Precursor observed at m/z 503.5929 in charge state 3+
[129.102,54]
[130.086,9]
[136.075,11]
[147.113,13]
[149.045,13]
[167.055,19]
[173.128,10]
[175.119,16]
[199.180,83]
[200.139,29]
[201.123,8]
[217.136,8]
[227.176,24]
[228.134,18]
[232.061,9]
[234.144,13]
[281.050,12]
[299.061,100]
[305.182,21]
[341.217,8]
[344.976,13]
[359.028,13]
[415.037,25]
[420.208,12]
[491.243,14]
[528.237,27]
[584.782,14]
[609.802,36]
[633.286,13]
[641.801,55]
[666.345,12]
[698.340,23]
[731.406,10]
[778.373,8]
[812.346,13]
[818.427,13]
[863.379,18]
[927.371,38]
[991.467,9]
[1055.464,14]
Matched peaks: y1 (147.113), y2 (234.144), y3 (305.182), y4 (420.208), y5 (491.243), y8 (812.346), y9 (927.371), y10 (1055.464), y10^2+ (528.237), y11^2+ (584.782), y12^2+ (641.801), y13^2+ (698.340), b2 (227.176), b3 (341.217), y1-H2O (129.102), y1-NH3 (130.086), y9-CH4SO (863.379), y10-CH4SO (991.467), y12-CH4SO^2+ (609.802), y12-NH3^2+ (633.286), y13-CH4SO^2+ (666.345), a2 (199.180), int(LN-CO) (200.139), int(LN) (228.134)
Proposed sequence: LLNLKDSSM[+15.9949]ADASK
How sure: confident
Elemental formula: C62H109N17O24S; Error: +1.1 ppm; Intensity explained: 66%; Backbone bonds with an ion: 11 of 13; Species: Homo sapiens; Observed mass: 1507.757 Da; Stretches of unproven order: S7-M9

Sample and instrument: The biological source of the sample is Homo sapiens. enzyme=trypsin. Fragmentation: HCD.